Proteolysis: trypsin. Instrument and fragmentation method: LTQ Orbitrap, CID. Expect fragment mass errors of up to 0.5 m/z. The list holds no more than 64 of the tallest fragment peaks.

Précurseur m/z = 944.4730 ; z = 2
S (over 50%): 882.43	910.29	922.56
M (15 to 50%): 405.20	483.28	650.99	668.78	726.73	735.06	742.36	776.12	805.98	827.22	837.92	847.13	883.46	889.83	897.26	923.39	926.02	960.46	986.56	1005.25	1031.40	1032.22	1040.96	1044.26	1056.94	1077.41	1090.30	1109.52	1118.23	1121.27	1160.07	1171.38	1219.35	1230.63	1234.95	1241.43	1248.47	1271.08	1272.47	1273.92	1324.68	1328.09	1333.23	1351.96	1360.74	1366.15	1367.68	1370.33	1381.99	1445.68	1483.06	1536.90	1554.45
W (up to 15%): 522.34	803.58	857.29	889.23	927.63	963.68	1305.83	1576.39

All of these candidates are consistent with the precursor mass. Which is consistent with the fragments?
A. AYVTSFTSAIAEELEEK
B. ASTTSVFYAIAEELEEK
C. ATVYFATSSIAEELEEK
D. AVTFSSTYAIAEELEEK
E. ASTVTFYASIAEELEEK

The answer is A, AYVTSFTSAIAEELEEK.

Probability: 0.99
Peak annotations:
y3	405.20
b6-H2O	650.99
y6	776.12
y15++	827.22
y7	847.13
b8	857.29
b9-H2O	910.29
y8	960.46
y9	1031.40
y10	1118.23
y11	1219.35
b12	1241.43
b13	1370.33
y14	1554.45